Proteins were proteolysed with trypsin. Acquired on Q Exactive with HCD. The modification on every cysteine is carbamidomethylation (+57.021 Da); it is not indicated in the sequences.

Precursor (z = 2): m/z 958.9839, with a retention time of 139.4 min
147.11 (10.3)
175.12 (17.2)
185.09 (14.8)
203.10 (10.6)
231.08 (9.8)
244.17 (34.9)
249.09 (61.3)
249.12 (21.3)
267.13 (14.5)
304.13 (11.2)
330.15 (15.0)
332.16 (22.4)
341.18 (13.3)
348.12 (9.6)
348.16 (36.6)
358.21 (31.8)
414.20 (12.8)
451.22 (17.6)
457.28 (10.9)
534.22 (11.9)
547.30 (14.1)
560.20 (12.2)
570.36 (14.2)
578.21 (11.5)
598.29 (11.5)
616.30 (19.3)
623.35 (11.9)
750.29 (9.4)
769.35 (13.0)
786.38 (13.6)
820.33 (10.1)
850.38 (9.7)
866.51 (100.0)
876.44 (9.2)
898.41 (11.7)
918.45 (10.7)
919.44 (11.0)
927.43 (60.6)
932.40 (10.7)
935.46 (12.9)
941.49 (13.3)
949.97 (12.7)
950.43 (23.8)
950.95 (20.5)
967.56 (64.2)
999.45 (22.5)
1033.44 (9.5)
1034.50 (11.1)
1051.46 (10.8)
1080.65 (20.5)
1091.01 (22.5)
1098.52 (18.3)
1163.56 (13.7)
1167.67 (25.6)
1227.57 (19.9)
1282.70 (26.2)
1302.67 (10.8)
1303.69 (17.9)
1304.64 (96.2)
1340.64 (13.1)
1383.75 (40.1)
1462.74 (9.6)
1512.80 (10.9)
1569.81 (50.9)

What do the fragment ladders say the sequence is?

Precursor: m/z 958.9839; charge: 2+; neutral mass: 1915.953 Da.

y series | from C-terminus | start H2O + H+ (19.018):
y1 147.11: +128.09 = K
y2 244.17: +97.06 = P
y3 358.21: +114.04 = N
y4 457.28: +99.07 = V
y5 570.36: +113.08 = L/I
y 866.51: +296.15 = an open gap
y 967.56: +101.05 = T
y 1080.65: +113.09 = L/I
y 1167.67: +87.02 = S
y 1282.70: +115.03 = D
y 1383.75: +101.05 = T
y 1512.80: +129.05 = E
y 1569.81: +57.01 = G
What remains between the final y ion and the whole peptide (MH+)? 347.15 = an open gap

Reading the b ions from the N-terminus, with a proton (1.007) as the start:
b2 249.09: +248.08 = tentatively M(+15.99) + T, order unknown
b3 348.16: +99.07 = V
b 534.22: +186.06 = tentatively W, or A + D, or E + G, order unknown
b 750.29: +216.07 = tentatively D + T, or E + S, order unknown
b 1051.46: +301.17 = an open gap

Putting the steps together: (248.08 Da)VGETDSLT(296.15 Da)LVNPK. This is not a full sequence. Leu and Ile weigh the same, so both are written L.

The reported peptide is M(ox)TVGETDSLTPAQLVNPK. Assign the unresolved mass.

M(ox)T accounts for the 248.08 gap (calc. 248.083).
PAQ accounts for the 296.15 gap (calc. 296.148).
Whole peptide: calculated 1915.956 Da, measured 1915.953.

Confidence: very high
Labelled peaks:
147.11 y1 +K
244.17 y2 +P
358.21 y3 +N
457.28 y4 +V
570.36 y5 +L
866.51 y8 +PAQ
967.56 y9 +T
1080.65 y10 +L
1167.67 y11 +S
1282.70 y12 +D
1383.75 y13 +T
1512.80 y14 +E
1569.81 y15 +G
249.09 b2 +M(ox)T
348.16 b3 +V
534.22 b5 +GE
750.29 b7 +TD
950.43 b9 +SL
1051.46 b10 +T
341.18 y3-NH3
185.09 b2-CH4SO
231.08 b2-H2O
330.15 b3-H2O
932.40 b9-H2O
1033.44 b10-H2O
949.97 precursor-H2O++
623.35 internal PAQLVN